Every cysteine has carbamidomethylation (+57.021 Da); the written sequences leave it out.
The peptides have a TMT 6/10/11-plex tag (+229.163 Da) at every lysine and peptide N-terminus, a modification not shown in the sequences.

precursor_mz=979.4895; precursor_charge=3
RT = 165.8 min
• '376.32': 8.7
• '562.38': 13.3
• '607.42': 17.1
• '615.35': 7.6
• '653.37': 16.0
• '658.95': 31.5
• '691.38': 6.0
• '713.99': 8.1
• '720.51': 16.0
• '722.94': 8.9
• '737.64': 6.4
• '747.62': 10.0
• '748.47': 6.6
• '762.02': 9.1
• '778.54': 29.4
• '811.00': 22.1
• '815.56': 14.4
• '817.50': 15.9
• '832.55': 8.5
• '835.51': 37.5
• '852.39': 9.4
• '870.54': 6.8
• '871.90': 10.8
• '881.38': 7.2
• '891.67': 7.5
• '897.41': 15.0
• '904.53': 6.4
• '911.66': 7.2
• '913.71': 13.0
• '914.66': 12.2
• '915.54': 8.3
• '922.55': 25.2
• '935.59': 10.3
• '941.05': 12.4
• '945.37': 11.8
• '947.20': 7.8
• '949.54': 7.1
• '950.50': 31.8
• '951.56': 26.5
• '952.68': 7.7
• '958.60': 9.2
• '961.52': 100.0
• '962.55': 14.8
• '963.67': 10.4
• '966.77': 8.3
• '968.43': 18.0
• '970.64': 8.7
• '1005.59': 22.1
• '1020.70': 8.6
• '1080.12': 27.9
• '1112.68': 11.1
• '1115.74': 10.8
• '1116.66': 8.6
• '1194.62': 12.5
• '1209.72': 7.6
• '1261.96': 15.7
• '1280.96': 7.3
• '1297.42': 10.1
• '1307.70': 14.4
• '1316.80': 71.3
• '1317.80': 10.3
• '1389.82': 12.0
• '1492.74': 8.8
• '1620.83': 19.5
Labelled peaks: y9 = 1316.80 | b7-18 = 950.50 | y9^2+ = 658.95 | y4 = 778.54 | b18^2+ = 1080.12 | y6 = 1005.59 | b13 = 1620.83 | b7 = 968.43 | b6 = 897.41 | b10 = 1307.70 | y12^2+ = 815.56 | y2 = 562.38 | b9 = 1194.62 | y18^2+ = 1112.68 | y13^2+ = 871.90 | y9 M+1 = 1317.80 | b13-98^2+ = 762.02 | y10^2+ = 722.94 | b12 = 1492.74 | y1 = 376.32 | y16^2+ = 1020.70 | b16^2+ = 966.77 | precursor-98^3+ = 947.20 | b4-98 = 615.35 | b10-98 = 1209.72 | y5 = 891.67 | b7-98 = 870.54 | y3 = 691.38
Peptide call: QSST[+79.9663]PSAPELGQQPDVNISEWK (prob. 45%); or QSS[+79.9663]TPSAPELGQQPDVNISEWK (prob. 25%); or QS[+79.9663]STPSAPELGQQPDVNISEWK (prob. 25%)
From protein: Phosphorylase b kinase regulatory subunit beta (PHKB, Q93100); Measured neutral mass: 2935.447 Da

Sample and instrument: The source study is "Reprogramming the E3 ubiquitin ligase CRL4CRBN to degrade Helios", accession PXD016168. The biological source of the sample is Homo sapiens. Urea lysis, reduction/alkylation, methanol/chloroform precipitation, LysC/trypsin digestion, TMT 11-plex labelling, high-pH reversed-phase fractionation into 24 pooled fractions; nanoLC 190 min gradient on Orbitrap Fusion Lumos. Conditions of this sample: run type: fraction series; strain: Jurkat; material: cells; health: T-cell acute lymphoblastic leukemia cell line; time: 4 hours; tmt channels: vehicle (DMSO) x3, ALV1 1 µM, ALV2 1 µM; fraction: 15. Protease: trypsin. The spectra come from Orbitrap Fusion Lumos, and fragmentation was by CID. Fragment tolerance: 0.5 m/z.